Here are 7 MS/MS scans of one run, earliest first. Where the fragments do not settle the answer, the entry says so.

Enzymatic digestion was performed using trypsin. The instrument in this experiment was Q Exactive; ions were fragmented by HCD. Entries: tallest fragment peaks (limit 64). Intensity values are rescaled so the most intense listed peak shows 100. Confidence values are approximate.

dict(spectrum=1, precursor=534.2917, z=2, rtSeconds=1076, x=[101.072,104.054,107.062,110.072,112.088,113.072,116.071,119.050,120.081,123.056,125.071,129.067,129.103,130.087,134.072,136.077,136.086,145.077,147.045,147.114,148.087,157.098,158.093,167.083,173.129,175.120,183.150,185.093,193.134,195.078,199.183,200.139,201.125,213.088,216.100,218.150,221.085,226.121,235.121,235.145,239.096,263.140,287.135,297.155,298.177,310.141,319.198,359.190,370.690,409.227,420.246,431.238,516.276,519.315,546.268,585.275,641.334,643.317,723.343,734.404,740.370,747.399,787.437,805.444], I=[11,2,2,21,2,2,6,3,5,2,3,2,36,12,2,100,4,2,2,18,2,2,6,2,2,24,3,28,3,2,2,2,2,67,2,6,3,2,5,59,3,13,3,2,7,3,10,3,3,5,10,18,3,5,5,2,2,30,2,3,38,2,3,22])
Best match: YVASQVTTAK
Match probability: 99%
Competing matches: none in contention
What each peak is:
* 101.072 = imm Q
* 129.103 = y1-H2O
* 130.087 = y1-NH3
* 136.077 = imm Y
* 147.114 = y1
* 200.139 = y2-H2O
* 201.125 = y2-NH3
* 216.100 = int. SQ
* 218.150 = y2
* 235.145 = a2
* 263.140 = b2
* 287.135 = int. ASQ
* 319.198 = y3
* 359.190 = y7-NH3 2+
* 420.246 = y4
* 519.315 = y5
* 734.404 = y7
* 787.437 = y8-H2O
* 805.444 = y8

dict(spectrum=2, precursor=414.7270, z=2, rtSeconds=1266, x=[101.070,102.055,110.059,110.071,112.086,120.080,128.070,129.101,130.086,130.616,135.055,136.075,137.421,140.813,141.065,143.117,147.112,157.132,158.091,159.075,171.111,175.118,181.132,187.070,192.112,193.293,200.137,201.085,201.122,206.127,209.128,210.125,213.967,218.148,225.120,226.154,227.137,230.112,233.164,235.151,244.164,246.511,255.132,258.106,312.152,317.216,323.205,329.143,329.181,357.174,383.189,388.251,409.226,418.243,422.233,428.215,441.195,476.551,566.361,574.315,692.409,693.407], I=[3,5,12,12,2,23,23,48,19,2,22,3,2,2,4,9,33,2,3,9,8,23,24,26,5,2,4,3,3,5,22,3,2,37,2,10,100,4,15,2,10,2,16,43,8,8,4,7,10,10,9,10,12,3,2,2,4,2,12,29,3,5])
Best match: [+26.0157]-EVGEAVAK
Match probability: 90%
Competing matches: none in contention
What each peak is:
* 102.055 = imm E
* 128.070 = a1
* 129.101 = y1-H2O
* 130.086 = y1-NH3
* 147.112 = y1
* 200.137 = y2-H2O
* 201.122 = y2-NH3
* 218.148 = y2
* 227.137 = a2
* 255.132 = b2
* 258.106 = int. GEA
* 312.152 = b3
* 317.216 = y3
* 357.174 = int. VGEA
* 388.251 = y4
* 441.195 = b4
* 574.315 = y6

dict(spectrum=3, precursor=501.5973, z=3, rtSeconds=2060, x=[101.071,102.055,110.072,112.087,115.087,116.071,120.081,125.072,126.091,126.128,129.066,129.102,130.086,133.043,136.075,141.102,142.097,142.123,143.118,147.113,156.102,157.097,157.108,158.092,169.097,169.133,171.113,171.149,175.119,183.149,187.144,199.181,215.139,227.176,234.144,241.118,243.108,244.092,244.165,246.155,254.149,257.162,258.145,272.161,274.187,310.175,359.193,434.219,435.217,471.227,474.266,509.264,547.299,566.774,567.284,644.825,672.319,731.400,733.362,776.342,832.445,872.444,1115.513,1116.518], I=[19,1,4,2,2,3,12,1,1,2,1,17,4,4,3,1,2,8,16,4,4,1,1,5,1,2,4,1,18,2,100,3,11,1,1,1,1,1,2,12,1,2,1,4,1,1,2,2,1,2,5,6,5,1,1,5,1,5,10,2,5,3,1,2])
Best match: TLGVN[+0.9840]QRGELC[+57.0215]VR
Match probability: 85%
Competing matches: none in contention
What each peak is:
* 101.071 = imm Q
* 102.055 = imm E
* 112.087 = imm R-NH3
* 129.102 = int. GV-CO
* 133.043 = imm C(cam)
* 143.118 = int. LG-CO
* 157.097 = int. GV
* 157.108 = y1-H2O
* 158.092 = y1-NH3
* 171.113 = int. LG
* 175.119 = y1
* 187.144 = a2
* 215.139 = b2
* 244.092 = int. N[+0.9840]Q
* 244.165 = a3
* 254.149 = b3-H2O
* 257.162 = y2-NH3
* 272.161 = b3
* 274.187 = y2
* 434.219 = y3
* 509.264 = y8 2+
* 547.299 = y4
* 566.774 = y9 2+
* 644.825 = y11 2+
* 733.362 = y6
* 872.444 = y7-NH3

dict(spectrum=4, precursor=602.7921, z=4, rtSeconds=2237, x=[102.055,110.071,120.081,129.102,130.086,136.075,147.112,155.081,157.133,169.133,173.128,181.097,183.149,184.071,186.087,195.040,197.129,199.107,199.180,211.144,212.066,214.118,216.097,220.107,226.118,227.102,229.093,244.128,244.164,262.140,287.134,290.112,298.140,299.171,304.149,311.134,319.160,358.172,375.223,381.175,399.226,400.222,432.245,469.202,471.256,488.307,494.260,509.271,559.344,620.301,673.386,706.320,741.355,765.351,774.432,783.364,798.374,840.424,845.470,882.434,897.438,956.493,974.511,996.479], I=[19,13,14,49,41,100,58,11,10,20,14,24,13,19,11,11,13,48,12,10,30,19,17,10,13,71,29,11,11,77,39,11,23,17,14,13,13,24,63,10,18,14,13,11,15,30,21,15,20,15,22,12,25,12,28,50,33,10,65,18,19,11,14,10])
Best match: RGPMIM[+15.9949]SGYVNDPEATNALIDK
Match probability: 55%
Competing matches: RGPM[+15.9949]IMSGYVNDPEATNALIDK (30%)
The site of the modification is ambiguous.
What each peak is, assuming the first:
* 102.055 = imm E
* 129.102 = y1-H2O
* 130.086 = y1-NH3
* 136.075 = imm Y
* 147.112 = y1
* 244.128 = y2-H2O
* 262.140 = y2
* 287.134 = int. ATN
* 298.140 = int. PEA
* 299.171 = int. NAL
* 358.172 = int. ATNA
* 375.223 = y3
* 488.307 = y4
* 559.344 = y5
* 673.386 = y6
* 774.432 = y7
* 845.470 = y8
* 974.511 = y9

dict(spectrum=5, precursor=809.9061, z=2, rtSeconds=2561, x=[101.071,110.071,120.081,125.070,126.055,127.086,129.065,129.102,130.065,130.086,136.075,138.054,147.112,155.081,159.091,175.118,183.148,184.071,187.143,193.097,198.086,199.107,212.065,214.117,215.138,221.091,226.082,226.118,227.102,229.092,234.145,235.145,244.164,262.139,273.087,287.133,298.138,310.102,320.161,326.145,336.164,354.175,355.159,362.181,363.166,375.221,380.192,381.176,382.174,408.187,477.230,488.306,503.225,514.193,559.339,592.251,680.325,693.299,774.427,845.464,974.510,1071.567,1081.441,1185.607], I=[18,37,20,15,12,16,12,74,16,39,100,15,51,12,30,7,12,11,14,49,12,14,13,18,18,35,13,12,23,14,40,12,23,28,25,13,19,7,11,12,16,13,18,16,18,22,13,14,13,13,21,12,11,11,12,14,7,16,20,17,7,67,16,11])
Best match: GYVNNPEATNALIDK
Match probability: 99%
Competing matches: none in contention
What each peak is:
* 129.102 = y1-H2O
* 130.086 = y1-NH3
* 136.075 = imm Y
* 147.112 = y1
* 193.097 = a2
* 221.091 = b2
* 262.139 = y2
* 287.133 = int. ATN
* 298.138 = int. PEA
* 320.161 = b3
* 326.145 = int. NNP
* 375.221 = y3
* 488.306 = y4
* 559.339 = y5
* 774.427 = y7
* 845.464 = y8
* 974.510 = y9
* 1071.567 = y10
* 1185.607 = y11

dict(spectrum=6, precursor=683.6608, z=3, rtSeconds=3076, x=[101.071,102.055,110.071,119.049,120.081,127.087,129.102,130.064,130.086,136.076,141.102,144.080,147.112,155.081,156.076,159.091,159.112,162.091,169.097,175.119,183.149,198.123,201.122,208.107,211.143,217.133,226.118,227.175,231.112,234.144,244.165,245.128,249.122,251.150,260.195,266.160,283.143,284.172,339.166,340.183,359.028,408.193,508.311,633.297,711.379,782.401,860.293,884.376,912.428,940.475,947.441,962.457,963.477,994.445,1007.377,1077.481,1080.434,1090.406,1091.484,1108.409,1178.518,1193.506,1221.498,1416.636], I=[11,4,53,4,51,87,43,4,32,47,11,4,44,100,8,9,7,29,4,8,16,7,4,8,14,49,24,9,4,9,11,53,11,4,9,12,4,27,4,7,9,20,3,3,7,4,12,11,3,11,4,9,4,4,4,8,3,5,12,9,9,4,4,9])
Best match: GPAPFYPLEDGTAGEQLHK and a sodium ion in place of a proton (+21.982 Da), position not fixed by the fragments
Match probability: 90%
Competing matches: none in contention
What each peak is:
* 101.071 = imm Q
* 102.055 = imm E
* 110.071 = imm H
* 120.081 = imm F
* 127.087 = a2
* 129.102 = y1-H2O
* 130.086 = y1-NH3
* 136.076 = imm Y
* 141.102 = int. PA-CO
* 147.112 = y1
* 155.081 = b2
* 169.097 = int. PA
* 183.149 = int. PL-CO
* 198.123 = a3
* 208.107 = b3-H2O
* 211.143 = int. PL
* 217.133 = int. PF-CO
* 226.118 = b3
* 245.128 = int. PF
* 251.150 = int. LH
* 266.160 = y2-H2O
* 284.172 = y2
* 340.183 = int. PLE
* 408.193 = int. PFY
* 633.297 = b6
* 711.379 = y6
* 782.401 = y7
* 912.428 = y16 2+
* 940.475 = y9
* 1077.481 = y10
* 1091.484 = b10-H2O

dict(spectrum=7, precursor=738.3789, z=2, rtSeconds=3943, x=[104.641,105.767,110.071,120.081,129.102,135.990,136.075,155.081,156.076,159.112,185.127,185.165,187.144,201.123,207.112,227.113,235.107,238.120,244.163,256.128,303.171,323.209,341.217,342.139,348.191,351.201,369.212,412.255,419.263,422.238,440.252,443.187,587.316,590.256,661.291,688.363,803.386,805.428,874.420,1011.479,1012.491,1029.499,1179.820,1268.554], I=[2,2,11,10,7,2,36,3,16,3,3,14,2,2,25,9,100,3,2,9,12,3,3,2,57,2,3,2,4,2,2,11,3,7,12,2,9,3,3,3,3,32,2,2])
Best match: YALVPGTIAFTDAH
Match probability: 99%
Competing matches: none in contention
What each peak is:
* 110.071 = imm H
* 120.081 = imm F
* 136.075 = imm Y
* 155.081 = int. PG
* 156.076 = y1
* 185.127 = int. AL
* 207.112 = a2
* 227.113 = y2
* 235.107 = b2
* 238.120 = int. PGT-H2O
* 256.128 = int. PGT
* 342.139 = y3
* 348.191 = b3
* 369.212 = int. PGTI
* 440.252 = int. PGTIA
* 443.187 = y4
* 587.316 = int. PGTIAF
* 590.256 = y5
* 661.291 = y6
* 1011.479 = y10-H2O
* 1012.491 = y10-H2O iso1
* 1029.499 = y10